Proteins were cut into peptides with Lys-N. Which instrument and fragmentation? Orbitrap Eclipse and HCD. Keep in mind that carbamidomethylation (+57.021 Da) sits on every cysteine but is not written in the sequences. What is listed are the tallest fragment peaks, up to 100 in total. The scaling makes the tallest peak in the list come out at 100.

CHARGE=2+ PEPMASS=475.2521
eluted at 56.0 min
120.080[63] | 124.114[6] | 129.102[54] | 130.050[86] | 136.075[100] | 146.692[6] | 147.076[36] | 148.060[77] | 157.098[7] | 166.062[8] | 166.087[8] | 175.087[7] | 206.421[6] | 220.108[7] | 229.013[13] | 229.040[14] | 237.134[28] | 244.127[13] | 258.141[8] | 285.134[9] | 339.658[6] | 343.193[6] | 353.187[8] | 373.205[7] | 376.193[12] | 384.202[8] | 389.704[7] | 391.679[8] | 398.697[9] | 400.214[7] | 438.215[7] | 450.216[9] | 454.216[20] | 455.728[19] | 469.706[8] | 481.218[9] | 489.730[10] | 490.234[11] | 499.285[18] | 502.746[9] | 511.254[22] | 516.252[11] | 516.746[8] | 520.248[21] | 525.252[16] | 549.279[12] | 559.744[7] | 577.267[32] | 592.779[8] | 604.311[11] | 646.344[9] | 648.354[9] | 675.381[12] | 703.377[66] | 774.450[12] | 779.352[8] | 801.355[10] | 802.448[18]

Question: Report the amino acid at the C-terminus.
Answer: E, glutamate.

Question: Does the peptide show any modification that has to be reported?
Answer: None to report.

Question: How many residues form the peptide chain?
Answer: 9 residues in total.

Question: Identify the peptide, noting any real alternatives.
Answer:
  KDGVVFGVE	99%

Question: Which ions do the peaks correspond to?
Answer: 120.080 = Imm-F, 130.050 = y1-H2O, 148.060 = y1, 244.127 = b2, 343.193 = b7-H2O 2+, 400.214 = b4, 499.285 = b5, 646.344 = b6, 675.381 = a7, 703.377 = b7, 774.450 = a8, 802.448 = b8

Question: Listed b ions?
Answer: b2, b4, b5, b6, b7 and b8.

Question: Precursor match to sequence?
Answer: Computed m/z 475.2531, giving -2.1 ppm error.

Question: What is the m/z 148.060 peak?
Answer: The ion y1 accounts for m/z 148.060: the last residue (E), charge 1+.